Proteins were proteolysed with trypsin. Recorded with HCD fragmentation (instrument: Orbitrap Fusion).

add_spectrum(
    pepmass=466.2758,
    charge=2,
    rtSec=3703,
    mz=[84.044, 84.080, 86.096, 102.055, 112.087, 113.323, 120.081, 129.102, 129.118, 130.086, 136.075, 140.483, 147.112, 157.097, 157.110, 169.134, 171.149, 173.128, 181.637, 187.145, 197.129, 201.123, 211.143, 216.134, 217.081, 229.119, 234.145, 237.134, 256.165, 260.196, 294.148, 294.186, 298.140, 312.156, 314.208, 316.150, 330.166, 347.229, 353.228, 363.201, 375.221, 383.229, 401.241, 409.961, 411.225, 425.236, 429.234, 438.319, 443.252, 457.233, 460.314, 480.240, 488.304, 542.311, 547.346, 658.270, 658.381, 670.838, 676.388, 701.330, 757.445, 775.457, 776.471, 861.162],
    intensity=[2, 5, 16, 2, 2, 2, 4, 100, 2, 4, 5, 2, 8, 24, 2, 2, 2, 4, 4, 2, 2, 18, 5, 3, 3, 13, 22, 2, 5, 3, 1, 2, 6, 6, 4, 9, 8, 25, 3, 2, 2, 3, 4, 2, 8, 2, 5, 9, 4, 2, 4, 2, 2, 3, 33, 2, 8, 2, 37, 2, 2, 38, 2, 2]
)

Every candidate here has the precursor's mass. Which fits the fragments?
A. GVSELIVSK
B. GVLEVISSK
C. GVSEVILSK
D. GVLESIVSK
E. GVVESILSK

(E)

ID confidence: 99%
Peak identities:
147.112	y1+
234.145	y2+
347.229	y3+
460.314	y4+
547.346	y5+
676.388	y6+
775.457	y7+
157.097	b2+
256.165	b3+
130.086	y1-NH3+
216.134	y2-H2O+
658.381	y6-H2O+
757.445	y7-H2O+
129.102	a2+
173.128	int SI-CO
201.123	int SI
217.081	int ES
229.119	int VE
298.140	int VES-H2O
312.156	int ESI-H2O
314.208	int SIL
316.150	int VES
330.166	int ESI
401.241	int SILS
429.234	int VESI
443.252	int ESIL
84.044	imm. E-H2O
84.080	imm. K-NH3
86.096	imm. L/I
102.055	imm. E